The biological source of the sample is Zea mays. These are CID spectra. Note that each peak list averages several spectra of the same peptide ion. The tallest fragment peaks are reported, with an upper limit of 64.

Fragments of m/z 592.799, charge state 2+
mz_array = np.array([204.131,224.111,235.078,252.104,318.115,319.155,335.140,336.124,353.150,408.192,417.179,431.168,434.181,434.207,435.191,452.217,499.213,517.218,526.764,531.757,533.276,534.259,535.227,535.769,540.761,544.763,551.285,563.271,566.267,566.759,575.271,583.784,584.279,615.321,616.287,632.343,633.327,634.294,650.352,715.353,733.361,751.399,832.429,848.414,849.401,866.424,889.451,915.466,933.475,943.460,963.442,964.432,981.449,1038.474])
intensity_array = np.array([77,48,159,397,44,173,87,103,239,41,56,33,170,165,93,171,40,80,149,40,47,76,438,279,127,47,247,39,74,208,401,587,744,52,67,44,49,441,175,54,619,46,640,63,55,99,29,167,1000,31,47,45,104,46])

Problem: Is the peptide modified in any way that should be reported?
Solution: No modifications to list.

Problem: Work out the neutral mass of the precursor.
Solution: Neutral mass = 2 × (m/z − 1.00728) = 1183.583 Da.

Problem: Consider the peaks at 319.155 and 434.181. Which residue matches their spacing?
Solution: It works out to 115.026, which fits aspartate (D) (residue mass 115.027).

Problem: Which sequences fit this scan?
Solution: NHTVVVTDDGK [0.99]

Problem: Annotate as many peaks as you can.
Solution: y2 (204.13); y3 (319.16); y4 (434.18); y5 (535.23); y6 (634.29); y7 (733.36); y8 (832.43); y9 (933.48); y10++ (535.77); b2 (252.10); b3 (353.15); b4 (452.22); b5 (551.29); b6 (650.35); b7 (751.40); b8 (866.42); b9 (981.45); b10 (1038.47); y5-H2O (517.22); y6-H2O (616.29); y7-H2O (715.35); y9-H2O (915.47); y10-H2O++ (526.76); b2-NH3 (235.08); b3-H2O (335.14); b3-NH3 (336.12); b4-H2O (434.21); b4-NH3 (435.19); b5-H2O (533.28); b5-NH3 (534.26); b6-H2O (632.34); b6-NH3 (633.33); b8-H2O (848.41); b8-NH3 (849.40); b9-H2O (963.44); a2 (224.11); parent-H2O++ (583.78); parent-NH3++ (584.28); int. VTDD (431.17); b9-H2O isotope (964.43)

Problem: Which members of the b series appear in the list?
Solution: b2, b3, b4, b5, b6, b7, b8, b9 and b10.

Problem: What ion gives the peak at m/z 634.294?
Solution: The peak at m/z 634.294 is the ion y6, which here means the last 6 residues (VTDDGK), charge 1+.

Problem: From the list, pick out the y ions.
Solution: y2, y3, y4, y5, y6, y7, y8, y9 and y10.